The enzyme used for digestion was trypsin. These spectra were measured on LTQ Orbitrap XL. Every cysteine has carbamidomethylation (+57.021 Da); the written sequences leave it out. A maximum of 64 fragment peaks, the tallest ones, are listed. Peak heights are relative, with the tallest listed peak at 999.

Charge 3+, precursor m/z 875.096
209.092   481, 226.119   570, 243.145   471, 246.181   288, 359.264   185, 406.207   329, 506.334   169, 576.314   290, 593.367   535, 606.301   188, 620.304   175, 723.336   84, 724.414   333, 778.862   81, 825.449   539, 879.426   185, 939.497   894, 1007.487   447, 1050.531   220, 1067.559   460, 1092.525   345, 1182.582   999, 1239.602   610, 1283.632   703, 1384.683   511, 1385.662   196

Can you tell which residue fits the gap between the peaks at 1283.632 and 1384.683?
Here the gap is 101.051, a match for threonine (T) with its residue mass of 101.048.

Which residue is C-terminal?
Lysine, i.e. K.

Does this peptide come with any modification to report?
Modifications to report: none.

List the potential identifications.
NKYGIKDSDAFTTDQNTMSFLVK
Certainty: 99%

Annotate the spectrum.
246.181,y2
359.264,y3
506.334,y4
593.367,y5
724.414,y6
825.449,y7
939.497,y8
1067.559,y9
1182.582,y10
1283.632,y11
1384.683,y12
243.145,b2
406.207,b3
576.314,b5
1092.525,b10
1239.602,b11
620.304,b11²⁺
778.862,b14²⁺
1050.531,y9-NH3
226.119,b2-NH3

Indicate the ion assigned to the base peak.
That's y10 at m/z 1182.582, in other words the last 10 residues (DQNTMSFLVK), charge 1+.

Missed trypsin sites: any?
Yes, 2: after K2 and K6.

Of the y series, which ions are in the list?
y2, y3, y4, y5, y6, y7, y8, y9, y10, y11 and y12.